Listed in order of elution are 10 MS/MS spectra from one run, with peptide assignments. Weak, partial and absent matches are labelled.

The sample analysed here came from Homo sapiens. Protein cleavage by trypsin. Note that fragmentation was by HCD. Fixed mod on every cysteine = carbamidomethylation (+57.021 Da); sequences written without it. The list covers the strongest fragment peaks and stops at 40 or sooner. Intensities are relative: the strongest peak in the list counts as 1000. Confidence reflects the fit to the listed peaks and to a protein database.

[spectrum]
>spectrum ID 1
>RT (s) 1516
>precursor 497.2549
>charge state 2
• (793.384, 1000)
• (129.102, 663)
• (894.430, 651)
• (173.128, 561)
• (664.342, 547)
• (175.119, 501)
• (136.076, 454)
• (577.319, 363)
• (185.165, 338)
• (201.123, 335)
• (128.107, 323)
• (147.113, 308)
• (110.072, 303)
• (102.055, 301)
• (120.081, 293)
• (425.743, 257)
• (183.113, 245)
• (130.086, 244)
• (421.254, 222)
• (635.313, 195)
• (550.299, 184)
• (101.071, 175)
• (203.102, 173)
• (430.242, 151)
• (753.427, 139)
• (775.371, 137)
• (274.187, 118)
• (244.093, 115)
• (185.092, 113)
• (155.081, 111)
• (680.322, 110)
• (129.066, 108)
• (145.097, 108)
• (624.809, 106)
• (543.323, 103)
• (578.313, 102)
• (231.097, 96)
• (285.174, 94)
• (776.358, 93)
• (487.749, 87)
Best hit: VTENEFVR, 99%
Elemental formula: C43H68N12O15 | Error: +2.6 ppm | Source protein: Coiled-coil domain-containing protein 40 (CCDC40, Q4G0X9)
Explained peaks: 102.055 immonium E, 120.081 immonium F, 173.128 a2, 175.119 y1, 183.113 b2-H2O, 201.123 b2, 203.102 internal TE-CO, 231.097 internal TE, 244.093 internal EN, 274.187 y2, 421.254 y3, 550.299 y4, 664.342 y5, 775.371 y6-H2O, 776.358 y6-NH3, 793.384 y6, 894.430 y7

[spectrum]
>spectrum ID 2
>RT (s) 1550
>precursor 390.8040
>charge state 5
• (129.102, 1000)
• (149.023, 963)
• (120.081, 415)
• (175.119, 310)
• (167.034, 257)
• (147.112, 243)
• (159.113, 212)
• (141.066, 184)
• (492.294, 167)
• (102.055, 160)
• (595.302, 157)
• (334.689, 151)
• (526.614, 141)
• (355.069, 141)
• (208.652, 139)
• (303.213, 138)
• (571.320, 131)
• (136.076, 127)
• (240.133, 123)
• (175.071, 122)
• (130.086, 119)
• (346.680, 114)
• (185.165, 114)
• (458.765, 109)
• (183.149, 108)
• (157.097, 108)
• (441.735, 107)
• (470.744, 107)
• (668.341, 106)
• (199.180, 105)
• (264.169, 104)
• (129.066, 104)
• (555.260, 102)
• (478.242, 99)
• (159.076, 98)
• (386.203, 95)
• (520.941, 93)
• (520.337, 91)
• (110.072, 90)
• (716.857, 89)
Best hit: AN[+0.9840]SVKQEFEKQDELKR, 65% / ANSVKQ[+0.9840]EFEKQDELKR, 20%
Positional isomers that this scan does not fully resolve.
Source protein: Cullin-associated NEDD8-dissociated protein 1 (CAND1, Q86VP6)
Explained peaks (best match): 102.055 immonium E, 120.081 immonium F, 159.076 a2, 175.119 y1, 208.652 y3^2, 264.169 y4-H2O^2, 303.213 y2, 386.203 y6-NH3^2, 458.765 y7^2, 526.614 y12^3, 716.857 y11-NH3^2

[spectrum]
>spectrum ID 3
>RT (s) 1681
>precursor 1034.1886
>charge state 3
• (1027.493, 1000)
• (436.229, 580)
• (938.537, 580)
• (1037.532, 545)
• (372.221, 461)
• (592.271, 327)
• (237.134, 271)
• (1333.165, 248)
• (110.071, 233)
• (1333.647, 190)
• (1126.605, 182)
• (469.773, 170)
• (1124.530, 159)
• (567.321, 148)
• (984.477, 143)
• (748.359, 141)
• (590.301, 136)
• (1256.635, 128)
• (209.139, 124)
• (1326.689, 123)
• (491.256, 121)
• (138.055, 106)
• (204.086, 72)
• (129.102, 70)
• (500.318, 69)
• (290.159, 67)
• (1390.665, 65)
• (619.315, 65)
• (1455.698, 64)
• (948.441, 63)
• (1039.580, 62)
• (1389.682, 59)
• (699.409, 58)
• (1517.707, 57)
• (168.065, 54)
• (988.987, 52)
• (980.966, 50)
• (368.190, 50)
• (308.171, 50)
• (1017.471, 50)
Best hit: HVAQPGPGPGEPPPAQQEAESTPAAQAKPGAK, 90%
Elemental formula: C134H210N40O45 | Error: +2.1 ppm | Source protein: Hormone-sensitive lipase (LIPE, Q05469)
Explained peaks: 110.071 immonium H, 129.102 y1-H2O, 209.139 a2, 237.134 b2, 290.159 b3-H2O, 308.171 b3, 368.190 internal PAAQ, 372.221 y4, 436.229 b4, 469.773 y10^2, 491.256 internal PPPAQ, 500.318 y5, 567.321 internal PAAQAK, 590.301 b6, 619.315 y13-H2O^2, 699.409 y7, 938.537 y10, 988.987 y20^2, 1027.493 b11, 1037.532 y21^2, 1039.580 y11, 1124.530 b12, 1126.605 y12, 1326.689 y14, 1333.165 y28^2, 1389.682 b15

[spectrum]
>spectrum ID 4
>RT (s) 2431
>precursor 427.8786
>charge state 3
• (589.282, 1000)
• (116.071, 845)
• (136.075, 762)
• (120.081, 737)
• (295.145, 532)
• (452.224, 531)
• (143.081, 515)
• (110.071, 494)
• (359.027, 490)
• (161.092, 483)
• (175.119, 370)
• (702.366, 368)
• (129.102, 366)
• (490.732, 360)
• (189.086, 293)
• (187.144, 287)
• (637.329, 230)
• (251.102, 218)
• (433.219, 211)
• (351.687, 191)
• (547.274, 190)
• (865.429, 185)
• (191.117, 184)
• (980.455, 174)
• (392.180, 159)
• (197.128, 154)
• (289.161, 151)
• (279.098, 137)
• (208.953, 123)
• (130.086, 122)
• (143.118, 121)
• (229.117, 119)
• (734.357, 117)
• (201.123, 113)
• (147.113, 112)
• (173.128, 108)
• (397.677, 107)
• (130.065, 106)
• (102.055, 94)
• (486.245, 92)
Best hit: STLDYLHYNR, 99%
Elemental formula: C57H84N16O18 | Error: -0.8 ppm | Source protein: Cilia- and flagella-associated protein 61 (CFAP61, Q8NHU2)
Explained peaks: 110.071 immonium H, 136.075 immonium Y, 161.092 a2, 175.119 y1, 189.086 b2, 201.123 internal LD-CO, 229.117 internal LD, 251.102 internal DY-CO, 279.098 internal DY, 289.161 y2, 295.145 y4^2, 351.687 y5^2, 392.180 internal LDY, 433.219 y6^2, 452.224 y3, 490.732 y7^2, 547.274 y8^2, 589.282 y4, 702.366 y5, 865.429 y6, 980.455 y7

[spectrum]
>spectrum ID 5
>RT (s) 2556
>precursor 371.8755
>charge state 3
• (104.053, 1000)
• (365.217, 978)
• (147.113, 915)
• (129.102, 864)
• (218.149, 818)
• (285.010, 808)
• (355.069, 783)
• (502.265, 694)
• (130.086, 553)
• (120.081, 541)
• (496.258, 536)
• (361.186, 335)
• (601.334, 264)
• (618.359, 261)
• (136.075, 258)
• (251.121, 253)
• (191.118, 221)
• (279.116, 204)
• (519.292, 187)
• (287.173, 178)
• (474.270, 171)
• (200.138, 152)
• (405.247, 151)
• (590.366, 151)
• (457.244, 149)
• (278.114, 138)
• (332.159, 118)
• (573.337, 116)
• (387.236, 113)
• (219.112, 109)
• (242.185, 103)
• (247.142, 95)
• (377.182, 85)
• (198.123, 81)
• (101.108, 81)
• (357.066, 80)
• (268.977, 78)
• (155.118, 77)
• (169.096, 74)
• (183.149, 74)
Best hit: KLYNVMFAK, 99%
Elemental formula: C53H84N12O12S | Error: -0.5 ppm | Source protein: A-kinase anchor protein 3 (AKAP3, O75969)
Explained peaks: 101.108 a1, 104.053 immonium M, 120.081 immonium F, 129.102 y1-H2O, 130.086 y1-NH3, 136.075 immonium Y, 147.113 y1, 191.118 internal FA-CO, 200.138 y2-H2O, 218.149 y2, 219.112 internal FA, 242.185 b2, 251.121 internal MF-CO, 278.114 internal YN, 279.116 internal MF, 365.217 y3, 377.182 internal YNV, 387.236 b3-H2O, 405.247 b3, 496.258 y4, 502.265 b4-NH3, 519.292 b4, 590.366 a5, 601.334 b5-NH3, 618.359 b5

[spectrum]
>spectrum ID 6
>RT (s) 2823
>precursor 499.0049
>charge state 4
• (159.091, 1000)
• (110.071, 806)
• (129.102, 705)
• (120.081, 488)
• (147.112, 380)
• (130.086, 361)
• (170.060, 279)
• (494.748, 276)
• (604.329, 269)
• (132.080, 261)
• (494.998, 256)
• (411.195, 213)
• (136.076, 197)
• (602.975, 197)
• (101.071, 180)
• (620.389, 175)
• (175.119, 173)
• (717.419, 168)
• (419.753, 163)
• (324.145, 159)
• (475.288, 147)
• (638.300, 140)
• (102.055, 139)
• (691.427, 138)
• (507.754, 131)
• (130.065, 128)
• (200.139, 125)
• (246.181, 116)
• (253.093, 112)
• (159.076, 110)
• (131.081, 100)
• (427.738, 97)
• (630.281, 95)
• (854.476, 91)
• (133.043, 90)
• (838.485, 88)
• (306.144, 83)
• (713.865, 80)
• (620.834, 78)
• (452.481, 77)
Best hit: WHDKGELLCHLETQVK, 99%
Elemental formula: C88H137N25O26S | Error: +0.9 ppm | Source protein: Leucine-rich repeat and coiled-coil domain-containing protein 1 (LRRCC1, Q9C099)
Explained peaks: 101.071 immonium Q, 102.055 immonium E, 110.071 immonium H, 129.102 y1-H2O, 130.086 y1-NH3, 133.043 immonium C(cam), 147.112 y1, 159.091 immonium W, 246.181 y2, 253.093 internal HD, 324.145 b2, 427.738 y7^2, 452.481 y15^4, 475.288 y4, 494.748 precursor-NH3^4, 494.998 precursor-NH3^4+i, 507.754 y8^2, 602.975 y15^3, 604.329 y5, 620.834 y10^2, 630.281 b10-NH3^2, 713.865 y12^2, 717.419 y6, 854.476 y7

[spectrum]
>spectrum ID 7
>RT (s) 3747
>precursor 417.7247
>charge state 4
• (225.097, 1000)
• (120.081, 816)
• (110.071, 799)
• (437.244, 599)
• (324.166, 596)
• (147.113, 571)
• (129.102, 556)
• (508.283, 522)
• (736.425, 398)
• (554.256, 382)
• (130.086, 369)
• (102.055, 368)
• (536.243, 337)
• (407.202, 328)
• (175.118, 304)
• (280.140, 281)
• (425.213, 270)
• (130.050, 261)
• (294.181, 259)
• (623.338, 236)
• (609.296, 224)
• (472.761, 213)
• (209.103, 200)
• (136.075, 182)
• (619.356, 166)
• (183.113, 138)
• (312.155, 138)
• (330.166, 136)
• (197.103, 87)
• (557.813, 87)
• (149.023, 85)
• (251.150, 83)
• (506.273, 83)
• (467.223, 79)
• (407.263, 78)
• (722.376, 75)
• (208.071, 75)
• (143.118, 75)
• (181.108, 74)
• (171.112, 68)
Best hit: SHVTEVAAHLTDLFK, 99%
Elemental formula: C75H118N20O23 | Error: +1.1 ppm | Source protein: Sperm-associated antigen 17 (SPAG17, Q6Q759)
Explained peaks: 102.055 immonium E, 110.071 immonium H, 120.081 immonium F, 129.102 y1-H2O, 130.086 y1-NH3, 143.118 internal VA-CO, 147.113 y1, 171.112 internal VA, 181.108 internal AH-CO, 197.103 a2, 209.103 internal AH, 225.097 b2, 251.150 internal HL, 280.140 internal AAH, 294.181 y2, 312.155 internal VTE-H2O, 324.166 b3, 330.166 internal VTE, 407.202 b4-H2O, 407.263 y3, 425.213 b4, 437.244 y7^2, 467.223 internal HVTE, 472.761 y8^2, 508.283 y9^2, 536.243 b5-H2O, 554.256 b5, 557.813 y10^2, 623.338 y5, 736.425 y6

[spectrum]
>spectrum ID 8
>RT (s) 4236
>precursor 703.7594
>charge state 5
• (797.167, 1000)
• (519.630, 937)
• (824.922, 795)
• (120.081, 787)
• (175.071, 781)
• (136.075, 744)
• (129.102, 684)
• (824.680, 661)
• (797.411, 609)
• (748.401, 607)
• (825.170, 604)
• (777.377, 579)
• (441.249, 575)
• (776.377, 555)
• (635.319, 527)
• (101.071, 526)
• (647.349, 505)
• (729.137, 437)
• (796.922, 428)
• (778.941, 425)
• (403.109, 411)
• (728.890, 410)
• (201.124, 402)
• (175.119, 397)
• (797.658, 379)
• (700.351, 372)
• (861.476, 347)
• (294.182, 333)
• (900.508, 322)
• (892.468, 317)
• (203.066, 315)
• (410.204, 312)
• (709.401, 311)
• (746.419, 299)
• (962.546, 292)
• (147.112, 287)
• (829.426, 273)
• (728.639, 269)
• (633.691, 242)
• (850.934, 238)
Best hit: DSQCLHVEEYQNLVKDLRVELEAVSEQKR, 90%
Elemental formula: C149H244N44O52S | Error: +2.4 ppm | Source protein: Polyamine-modulated factor 1-binding protein 1 (PMFBP1, Q8TBY8)
Explained peaks: 101.071 immonium Q, 136.075 immonium Y, 175.071 a2, 175.119 y1, 203.066 b2, 519.630 y13^3, 633.691 y16^3, 647.349 y5, 700.351 precursor-NH3^5, 709.401 y18^3, 746.419 y6, 776.377 b19^3, 778.941 y13^2, 892.468 y22^3, 900.508 y15^2

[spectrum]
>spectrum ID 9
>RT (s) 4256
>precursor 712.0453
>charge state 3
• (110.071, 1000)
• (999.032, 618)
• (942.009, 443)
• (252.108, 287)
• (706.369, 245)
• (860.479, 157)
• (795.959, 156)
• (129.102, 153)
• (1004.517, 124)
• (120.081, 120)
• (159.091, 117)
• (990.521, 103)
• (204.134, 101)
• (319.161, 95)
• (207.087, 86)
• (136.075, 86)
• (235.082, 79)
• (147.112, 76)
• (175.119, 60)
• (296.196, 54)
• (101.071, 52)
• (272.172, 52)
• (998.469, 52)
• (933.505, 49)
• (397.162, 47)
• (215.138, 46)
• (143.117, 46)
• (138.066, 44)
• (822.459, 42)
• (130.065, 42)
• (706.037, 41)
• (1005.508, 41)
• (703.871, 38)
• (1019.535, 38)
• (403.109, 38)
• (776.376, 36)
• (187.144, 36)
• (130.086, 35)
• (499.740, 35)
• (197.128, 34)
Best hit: HNYEGTLRDLLQFFKPR, 90%
Elemental formula: C98H148N28O26 | Error: +1.0 ppm | Source protein: Ubiquitin carboxyl-terminal hydrolase 7 (USP7, Q93009)
Explained peaks: 101.071 immonium Q, 110.071 immonium H, 120.081 immonium F, 136.075 immonium Y, 175.119 y1, 187.144 internal TL-CO, 197.128 internal TL-H2O, 215.138 internal TL, 235.082 b2-NH3, 252.108 b2, 272.172 y2, 397.162 b3-H2O, 706.037 precursor-H2O^3, 706.369 precursor-NH3^3, 795.959 y13^2, 822.459 y6, 860.479 y14^2, 933.505 y15-NH3^2, 942.009 y15^2, 990.521 y16-NH3^2, 999.032 y16^2

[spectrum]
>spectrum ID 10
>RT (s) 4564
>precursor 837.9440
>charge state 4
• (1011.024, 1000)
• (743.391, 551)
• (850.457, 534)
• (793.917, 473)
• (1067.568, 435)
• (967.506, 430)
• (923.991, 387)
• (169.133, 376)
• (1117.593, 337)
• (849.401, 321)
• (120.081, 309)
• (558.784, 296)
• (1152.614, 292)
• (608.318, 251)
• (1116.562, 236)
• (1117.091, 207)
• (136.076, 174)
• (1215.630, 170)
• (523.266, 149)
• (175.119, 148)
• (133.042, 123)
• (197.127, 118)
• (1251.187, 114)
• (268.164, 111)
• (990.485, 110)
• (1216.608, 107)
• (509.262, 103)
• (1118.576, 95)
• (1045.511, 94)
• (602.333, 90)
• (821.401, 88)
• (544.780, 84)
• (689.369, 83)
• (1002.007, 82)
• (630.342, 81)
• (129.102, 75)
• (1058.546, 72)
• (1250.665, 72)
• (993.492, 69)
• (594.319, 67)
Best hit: GRLFGASCPVAVLSSFLTPERLPYQEAVQR, 99%
Elemental formula: C150H238N42O43S | Error: +0.6 ppm | Source protein: Alpha-mannosidase 2C1 (MAN2C1, Q9NTJ4)
Explained peaks: 120.081 immonium F, 133.042 immonium C(cam), 136.076 immonium Y, 169.133 internal PV-CO, 175.119 y1, 197.127 internal PV, 268.164 internal PVA, 523.266 b10^2, 558.784 b11^2, 602.333 b6, 608.318 b12^2, 630.342 y10^2, 689.369 b7, 743.391 y12^2, 793.917 y13^2, 821.401 a8, 849.401 b8, 850.457 y14^2, 923.991 y15^2, 967.506 y16^2, 990.485 y8, 1002.007 y17-H2O^2, 1011.024 y17^2, 1045.511 b10, 1058.546 y18-H2O^2, 1067.568 y18^2, 1116.562 b11, 1117.091 y19^2, 1117.593 y19^2+i, 1152.614 y20^2, 1215.630 b12, 1250.665 y22^2